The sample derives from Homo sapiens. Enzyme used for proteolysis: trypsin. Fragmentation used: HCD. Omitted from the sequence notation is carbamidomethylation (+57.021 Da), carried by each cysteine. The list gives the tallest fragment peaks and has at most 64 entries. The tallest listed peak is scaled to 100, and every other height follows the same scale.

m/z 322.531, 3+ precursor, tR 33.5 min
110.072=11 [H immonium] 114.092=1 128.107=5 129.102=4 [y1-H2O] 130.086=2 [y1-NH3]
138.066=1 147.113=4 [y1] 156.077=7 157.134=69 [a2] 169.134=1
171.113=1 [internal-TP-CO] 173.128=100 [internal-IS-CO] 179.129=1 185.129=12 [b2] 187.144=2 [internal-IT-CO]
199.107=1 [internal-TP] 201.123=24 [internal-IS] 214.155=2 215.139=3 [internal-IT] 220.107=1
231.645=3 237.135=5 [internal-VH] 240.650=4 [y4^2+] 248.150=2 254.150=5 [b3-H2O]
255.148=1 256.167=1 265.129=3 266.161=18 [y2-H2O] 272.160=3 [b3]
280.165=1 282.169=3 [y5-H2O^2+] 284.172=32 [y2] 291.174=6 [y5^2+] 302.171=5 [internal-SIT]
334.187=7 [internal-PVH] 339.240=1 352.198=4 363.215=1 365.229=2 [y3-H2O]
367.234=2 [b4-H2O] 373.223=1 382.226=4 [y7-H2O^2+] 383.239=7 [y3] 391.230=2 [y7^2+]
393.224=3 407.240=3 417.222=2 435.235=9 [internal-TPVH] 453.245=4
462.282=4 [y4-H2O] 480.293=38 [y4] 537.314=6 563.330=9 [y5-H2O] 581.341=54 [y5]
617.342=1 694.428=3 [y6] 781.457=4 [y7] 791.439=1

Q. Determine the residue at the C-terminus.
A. Lysine, i.e. K.

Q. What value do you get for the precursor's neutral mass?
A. The neutral mass is 964.571 Da, from (m/z − 1.00728) × 3.

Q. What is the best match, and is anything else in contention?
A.
#1 AISITPVHK, 0.99